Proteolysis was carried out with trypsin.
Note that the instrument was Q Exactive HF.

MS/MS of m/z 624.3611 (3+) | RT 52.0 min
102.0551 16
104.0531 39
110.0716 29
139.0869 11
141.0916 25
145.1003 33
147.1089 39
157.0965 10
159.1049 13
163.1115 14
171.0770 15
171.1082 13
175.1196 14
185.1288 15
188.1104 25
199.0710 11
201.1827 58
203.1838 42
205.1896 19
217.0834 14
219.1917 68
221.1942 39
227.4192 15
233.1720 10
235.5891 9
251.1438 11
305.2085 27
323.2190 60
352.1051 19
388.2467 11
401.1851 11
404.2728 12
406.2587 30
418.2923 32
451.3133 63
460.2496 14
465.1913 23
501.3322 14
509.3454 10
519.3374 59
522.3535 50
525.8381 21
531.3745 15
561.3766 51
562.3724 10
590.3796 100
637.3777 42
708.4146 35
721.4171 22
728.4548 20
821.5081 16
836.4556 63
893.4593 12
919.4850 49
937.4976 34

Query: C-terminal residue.
Residue: lysine (K).

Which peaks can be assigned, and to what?
y1 +K[iTRAQ8plex]: 451.3133
y2 +A: 522.3535
y3 +N[Deamidated]: 637.3777
y4 +A: 708.4146
y5 +L: 821.5081
b1 +[iTRAQ8plex]-T: 406.2587
b2 +L: 519.3374
b3 +A: 590.3796
b4 +M: 721.4171
b5 +D: 836.4556
b6 +T: 937.4976
b2-H2O: 501.3322
b6-H2O: 919.4850
internal-LA: 185.1288
M immonium: 104.0531

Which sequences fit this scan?
[iTRAQ8plex]-TLAMDTILAN[Deamidated]AK[iTRAQ8plex] (99%)

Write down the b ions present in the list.
b1, b2, b3, b4, b5 and b6.

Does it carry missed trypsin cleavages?
Count: 0.

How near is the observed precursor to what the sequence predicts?
Error in ppm: -4.3 (calculated m/z 624.3638).